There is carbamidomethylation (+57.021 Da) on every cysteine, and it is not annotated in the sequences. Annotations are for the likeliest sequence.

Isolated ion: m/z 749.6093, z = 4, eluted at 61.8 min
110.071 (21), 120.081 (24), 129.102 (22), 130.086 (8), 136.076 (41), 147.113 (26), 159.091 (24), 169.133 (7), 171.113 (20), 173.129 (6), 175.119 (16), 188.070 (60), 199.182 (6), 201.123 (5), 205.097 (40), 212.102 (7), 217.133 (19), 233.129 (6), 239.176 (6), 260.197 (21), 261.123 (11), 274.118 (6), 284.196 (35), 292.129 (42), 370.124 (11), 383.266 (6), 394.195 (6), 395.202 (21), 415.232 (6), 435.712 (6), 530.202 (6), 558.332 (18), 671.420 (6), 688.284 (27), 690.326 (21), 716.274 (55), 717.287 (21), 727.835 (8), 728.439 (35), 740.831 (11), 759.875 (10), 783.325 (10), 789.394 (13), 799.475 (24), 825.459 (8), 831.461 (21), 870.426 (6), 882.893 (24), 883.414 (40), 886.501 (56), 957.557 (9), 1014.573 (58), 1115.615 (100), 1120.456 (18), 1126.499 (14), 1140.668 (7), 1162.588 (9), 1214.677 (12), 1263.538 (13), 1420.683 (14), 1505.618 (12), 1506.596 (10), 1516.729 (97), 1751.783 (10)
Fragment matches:
110.071	immonium H
120.081	immonium F
129.102	y1-H2O
130.086	y1-NH3
136.076	immonium Y
147.113	y1
169.133	a2
260.197	y2
395.202	b7²⁺
789.394	b7
882.893	y14²⁺
883.414	y7
1126.499	y9
1263.538	y10
Best hit: VPNVHQNPTPFPYLQHNESCNFDIK
Confidence: 0.90
Not ruled out: none found
Mods: only the fixed ones | Molecular formula: C134H195N37O40S | Mass error: -0.1 ppm | Explained intensity: 22% | Cleavages seen: 7 of 24 | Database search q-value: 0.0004 | Source protein: Fumarylacetoacetase (LOC552210, A0A7M7SRL6) | Position in protein: 275-299

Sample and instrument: Sampled organism(s): Apis mellifera. Nurse bee antennae homogenized in liquid nitrogen, urea/thiourea/CHAPS lysis, trypsin digestion, high pH reversed-phase fractionation into 7 fractions; nano-LC-MS/MS on Q Exactive HF with EASY-nLC 1200; label-free quantification in PEAKS. Protease used: trypsin.